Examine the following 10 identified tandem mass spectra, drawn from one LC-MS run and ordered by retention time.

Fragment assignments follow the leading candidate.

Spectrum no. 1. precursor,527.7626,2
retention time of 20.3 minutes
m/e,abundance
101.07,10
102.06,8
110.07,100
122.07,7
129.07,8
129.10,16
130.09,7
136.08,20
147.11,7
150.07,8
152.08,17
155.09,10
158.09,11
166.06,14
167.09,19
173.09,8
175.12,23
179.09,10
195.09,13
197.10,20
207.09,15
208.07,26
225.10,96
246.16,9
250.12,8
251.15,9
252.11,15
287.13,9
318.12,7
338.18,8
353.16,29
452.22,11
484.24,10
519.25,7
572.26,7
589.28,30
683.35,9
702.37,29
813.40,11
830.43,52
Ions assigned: y1 (175.12), y2 (338.18), y3 (452.22), y4 (589.28), y5 (702.37), y6 (830.43), y7++ (484.24), b2 (225.10), b3 (353.16), y1-NH3 (158.09), y4-NH3 (572.26), y6-NH3 (813.40), b2-H2O (207.09), a2 (197.10), precursor-NH3++ (519.25), IH internal (251.15), HN internal (252.11), Imm-Q (101.07), Imm-H (110.07), Imm-Y (136.08)
Top candidate: SHQIHNYR, 99%
PTMs: none
Precursor error: +0.2 ppm

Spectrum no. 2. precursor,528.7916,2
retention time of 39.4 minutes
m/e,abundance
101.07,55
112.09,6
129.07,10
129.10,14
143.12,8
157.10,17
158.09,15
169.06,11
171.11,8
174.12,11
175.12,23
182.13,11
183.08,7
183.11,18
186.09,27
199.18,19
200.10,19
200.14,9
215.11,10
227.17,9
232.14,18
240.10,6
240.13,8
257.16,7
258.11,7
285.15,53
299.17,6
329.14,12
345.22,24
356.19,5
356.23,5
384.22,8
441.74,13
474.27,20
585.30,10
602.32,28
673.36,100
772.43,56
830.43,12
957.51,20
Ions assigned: y1 (175.12), y2 (232.14), y3 (345.22), y4 (474.27), y5 (602.32), y6 (673.36), y7 (772.43), y9 (957.51), b2 (157.10), b3 (285.15), b4 (384.22), y1-NH3 (158.09), y2-NH3 (215.11), y5-NH3 (585.30), y8-H2O++ (441.74), a2 (129.10), a3 (257.16), a4 (356.23), VA-CO internal (143.12), VA internal (171.11), GQ internal (186.09), AQ internal (200.10), QE-H2O internal (240.10), QE internal (258.11), QVA internal (299.17), AQE internal (329.14), GQVA internal (356.19), Imm-Q (101.07), Imm-R-NH3 (112.09)
Top candidate: VGQVAQELGR, 99%
PTMs: none
Precursor error: -3.5 ppm

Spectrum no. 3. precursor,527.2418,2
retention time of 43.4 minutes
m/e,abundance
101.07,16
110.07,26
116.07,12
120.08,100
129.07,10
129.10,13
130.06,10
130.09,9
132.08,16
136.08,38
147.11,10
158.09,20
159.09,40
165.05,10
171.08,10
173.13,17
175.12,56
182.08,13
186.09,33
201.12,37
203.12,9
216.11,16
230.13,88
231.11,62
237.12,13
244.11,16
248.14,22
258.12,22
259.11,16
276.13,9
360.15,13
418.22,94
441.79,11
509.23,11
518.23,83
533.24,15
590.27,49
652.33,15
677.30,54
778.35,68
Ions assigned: y1 (175.12), y3 (418.22), y4 (533.24), y5 (590.27), y6 (677.30), y7 (778.35), b2 (276.13), y1-NH3 (158.09), b2-H2O (258.12), b2-NH3 (259.11), b3-NH3 (360.15), a1 (101.07), a2 (248.14), precursor-H2O++ (518.23), GW-CO internal (216.11), GW internal (244.11), Imm-F (120.08), Imm-W (159.09)
Top candidate: QFTSGDGWR, 99%
PTMs: none
Precursor error: +1.4 ppm

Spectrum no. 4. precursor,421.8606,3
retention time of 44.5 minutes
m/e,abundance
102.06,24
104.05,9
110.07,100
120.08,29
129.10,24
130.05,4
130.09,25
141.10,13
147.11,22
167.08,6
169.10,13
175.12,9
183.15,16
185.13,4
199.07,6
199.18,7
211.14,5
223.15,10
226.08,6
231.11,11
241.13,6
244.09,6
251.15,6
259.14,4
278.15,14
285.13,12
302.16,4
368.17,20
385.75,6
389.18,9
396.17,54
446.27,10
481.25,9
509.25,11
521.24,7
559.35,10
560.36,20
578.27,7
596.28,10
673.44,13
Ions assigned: y1 (147.11), y2 (278.15), y4 (521.24), y1-H2O (129.10), y1-NH3 (130.09), y3-H2O (389.18), b3-H2O (396.17), b4-H2O (509.25), b5-H2O (596.28), a1 (102.06), HI-CO internal (223.15), EN-H2O internal (226.08), EN internal (244.09), HI internal (251.15), FH internal (285.13), Imm-M (104.05), Imm-H (110.07), Imm-F (120.08)
Top candidate: EFHISENEMK, 90%
PTMs: none
Precursor error: -0.1 ppm

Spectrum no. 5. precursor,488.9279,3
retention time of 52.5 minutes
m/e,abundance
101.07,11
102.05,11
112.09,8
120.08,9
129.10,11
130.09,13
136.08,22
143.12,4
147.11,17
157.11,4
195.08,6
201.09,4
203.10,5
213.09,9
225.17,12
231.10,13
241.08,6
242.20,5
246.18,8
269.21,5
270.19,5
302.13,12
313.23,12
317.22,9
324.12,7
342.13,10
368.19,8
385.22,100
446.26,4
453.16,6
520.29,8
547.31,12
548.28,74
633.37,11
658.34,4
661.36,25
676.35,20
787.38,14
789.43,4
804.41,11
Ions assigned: y1 (147.11), y2 (246.18), y3 (317.22), y4 (446.26), y5 (547.31), y6 (676.35), y7 (804.41), b2 (270.19), b3 (385.22), b4 (548.28), b5 (661.36), b6 (789.43), y1-H2O (129.10), y1-NH3 (130.09), y6-H2O (658.34), y7-NH3 (787.38), b3-NH3 (368.19), a2 (242.20), a4 (520.29), a5 (633.37), EA internal (201.09), ET-CO internal (203.10), ET-H2O internal (213.09), ET internal (231.10), TEA internal (302.13), Imm-Q (101.07), Imm-E (102.05), Imm-R-NH3 (112.09), Imm-Y (136.08)
Top candidate: RLDYLQETEAVK, 99%
PTMs: none
Precursor error: -0.1 ppm

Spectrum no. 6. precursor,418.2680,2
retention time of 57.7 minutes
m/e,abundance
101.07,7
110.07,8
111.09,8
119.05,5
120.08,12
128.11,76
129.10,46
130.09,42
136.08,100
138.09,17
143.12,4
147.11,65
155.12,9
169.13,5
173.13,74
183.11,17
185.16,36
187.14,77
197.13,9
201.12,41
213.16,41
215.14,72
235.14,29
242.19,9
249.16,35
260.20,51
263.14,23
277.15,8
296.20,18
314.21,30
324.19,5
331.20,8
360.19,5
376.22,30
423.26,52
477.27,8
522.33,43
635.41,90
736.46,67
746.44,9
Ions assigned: y1 (147.11), y2 (260.20), y3 (423.26), y4 (522.33), y5 (635.41), y6 (736.46), b2 (201.12), b3 (314.21), y1-H2O (129.10), y1-NH3 (130.09), y2-H2O (242.19), b2-H2O (183.11), b3-H2O (296.20), a2 (173.13), LV-CO internal (185.16), TL-CO internal (187.14), TL-H2O internal (197.13), LV internal (213.16), TL internal (215.14), VY-CO internal (235.14), YL-CO internal (249.16), VY internal (263.14), YL internal (277.15), LVY internal (376.22), TLVY internal (477.27), Imm-Y (136.08)
Top candidate: VTLVYLK, 99%
PTMs: none
Precursor error: -0.1 ppm

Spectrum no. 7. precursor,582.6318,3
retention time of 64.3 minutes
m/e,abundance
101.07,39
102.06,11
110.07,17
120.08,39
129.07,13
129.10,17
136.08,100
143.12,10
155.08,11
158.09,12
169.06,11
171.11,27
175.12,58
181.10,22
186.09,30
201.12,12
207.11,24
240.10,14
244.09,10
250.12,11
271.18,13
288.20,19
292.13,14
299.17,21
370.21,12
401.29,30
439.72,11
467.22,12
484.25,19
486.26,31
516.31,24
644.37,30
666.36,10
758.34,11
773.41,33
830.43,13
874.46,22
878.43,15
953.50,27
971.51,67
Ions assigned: y1 (175.12), y2 (288.20), y3 (401.29), y4 (516.31), y5 (644.37), y6 (773.41), y7 (874.46), y8 (971.51), y8++ (486.26), b2 (171.11), b3 (299.17), b4 (370.21), b5 (484.25), y1-NH3 (158.09), y8-H2O (953.50), b5-NH3 (467.22), b7-NH3 (758.34), a2 (143.12), a3 (271.18), GQ internal (186.09), QD internal (244.09), YQ internal (292.13), Imm-Q (101.07), Imm-E (102.06), Imm-Y (136.08)
Top candidate: LGQANYQPTEQDILR, 99%
PTMs: none
Precursor error: -0.5 ppm

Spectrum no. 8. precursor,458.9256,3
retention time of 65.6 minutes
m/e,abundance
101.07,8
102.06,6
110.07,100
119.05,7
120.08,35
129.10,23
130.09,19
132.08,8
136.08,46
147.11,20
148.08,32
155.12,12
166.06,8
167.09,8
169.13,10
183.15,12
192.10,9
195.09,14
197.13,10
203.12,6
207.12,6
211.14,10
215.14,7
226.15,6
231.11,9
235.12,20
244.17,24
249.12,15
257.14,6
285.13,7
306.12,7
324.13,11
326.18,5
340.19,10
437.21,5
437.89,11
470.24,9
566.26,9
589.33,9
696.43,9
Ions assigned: y1 (147.11), y2 (244.17), y6 (696.43), b4 (437.21), b5 (566.26), y1-H2O (129.10), y1-NH3 (130.09), y2-H2O (226.15), a2 (215.14), EGH-H2O internal (306.12), EGH internal (324.13), ELP internal (340.19), Imm-E (102.06), Imm-H (110.07)
Top candidate: LEGHELPLELPK, 90%
PTMs: none
Precursor error: -0.4 ppm

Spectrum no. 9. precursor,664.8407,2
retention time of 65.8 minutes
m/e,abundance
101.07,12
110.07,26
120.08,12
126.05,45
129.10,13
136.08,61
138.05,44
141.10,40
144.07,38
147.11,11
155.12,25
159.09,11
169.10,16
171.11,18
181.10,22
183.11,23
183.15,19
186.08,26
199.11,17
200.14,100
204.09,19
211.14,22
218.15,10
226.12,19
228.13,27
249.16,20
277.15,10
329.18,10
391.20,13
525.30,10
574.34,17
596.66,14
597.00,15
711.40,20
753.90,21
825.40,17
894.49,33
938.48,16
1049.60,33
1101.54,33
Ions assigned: y1 (147.11), y2 (218.15), y7 (825.40), y8 (938.48), y9 (1101.54), b2 (228.13), b3 (391.20), y1-H2O (129.10), y3-H2O (329.18), a2 (200.14), Imm-Y (136.08)
Top candidate: NIYLYDTVEAK, 99%
PTMs: none
Precursor error: +0.7 ppm

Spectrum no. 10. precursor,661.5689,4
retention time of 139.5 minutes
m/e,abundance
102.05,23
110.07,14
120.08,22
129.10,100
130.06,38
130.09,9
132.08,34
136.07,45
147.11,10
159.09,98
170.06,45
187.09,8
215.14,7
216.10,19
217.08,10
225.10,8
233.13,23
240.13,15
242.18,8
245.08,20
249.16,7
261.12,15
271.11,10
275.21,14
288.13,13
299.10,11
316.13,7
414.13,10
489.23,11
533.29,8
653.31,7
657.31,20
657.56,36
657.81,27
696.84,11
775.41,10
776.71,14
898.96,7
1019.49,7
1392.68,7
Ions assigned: y1 (147.11), y2 (275.21), y4 (533.29), y6 (775.41), y8 (1019.49), y11 (1392.68), y11++ (696.84), y14++ (898.96), y18+++ (776.71), b2 (316.13), y1-H2O (129.10), y1-NH3 (130.09), a2 (288.13), precursor-NH3++++ (657.31), PYLD internal (489.23), Imm-E (102.05), Imm-Y (136.07), Imm-W (159.09), precursor-NH3++++ isotope (657.56), precursor-NH3++++ 2nd isotope (657.81)
Top candidate: WEDETWYLKPYLDEIEEEKK, 90%
PTMs: none
Precursor error: +1.4 ppm

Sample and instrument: The sample comes from Brugia malayi. Sample conditions: material: microfilariae; time: microfilariae; treatment: PNGase F deglycosylation in 18O water; extract: total tryptic peptides (no enrichment). Digested with trypsin. How were the spectra acquired? On Q Exactive, using HCD.